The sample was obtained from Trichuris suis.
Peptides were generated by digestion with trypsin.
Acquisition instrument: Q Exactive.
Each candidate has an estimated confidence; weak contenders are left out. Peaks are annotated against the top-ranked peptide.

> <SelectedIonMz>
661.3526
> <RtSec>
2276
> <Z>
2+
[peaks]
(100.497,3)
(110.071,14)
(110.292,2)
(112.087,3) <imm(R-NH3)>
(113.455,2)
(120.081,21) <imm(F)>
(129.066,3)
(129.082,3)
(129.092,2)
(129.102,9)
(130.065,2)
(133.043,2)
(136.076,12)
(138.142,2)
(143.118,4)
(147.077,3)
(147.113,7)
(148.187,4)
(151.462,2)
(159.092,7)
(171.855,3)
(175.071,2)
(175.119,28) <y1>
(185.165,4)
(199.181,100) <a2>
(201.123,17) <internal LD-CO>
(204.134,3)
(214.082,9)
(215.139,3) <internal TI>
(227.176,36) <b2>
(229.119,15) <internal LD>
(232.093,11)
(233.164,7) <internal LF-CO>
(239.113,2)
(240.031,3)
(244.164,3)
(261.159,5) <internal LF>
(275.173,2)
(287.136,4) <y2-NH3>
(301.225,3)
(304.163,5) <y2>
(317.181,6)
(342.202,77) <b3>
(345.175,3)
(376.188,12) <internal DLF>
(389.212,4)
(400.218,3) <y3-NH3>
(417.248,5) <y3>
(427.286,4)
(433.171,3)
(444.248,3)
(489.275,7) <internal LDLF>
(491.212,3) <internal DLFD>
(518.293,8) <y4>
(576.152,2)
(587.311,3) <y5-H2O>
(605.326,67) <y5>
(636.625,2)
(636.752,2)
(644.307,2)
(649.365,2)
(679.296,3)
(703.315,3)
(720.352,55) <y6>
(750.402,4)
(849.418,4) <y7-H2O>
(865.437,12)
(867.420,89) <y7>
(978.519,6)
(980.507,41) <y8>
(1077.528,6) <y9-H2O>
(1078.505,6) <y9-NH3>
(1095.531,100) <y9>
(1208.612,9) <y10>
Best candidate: LLDLFDSTIER
Estimated confidence: firm
Alternatives: -
Calculated mass: 1320.6925 Da
Precursor error: -1.4 ppm
Matched intensity: 79%
Backbone bonds with an ion: 10 of 10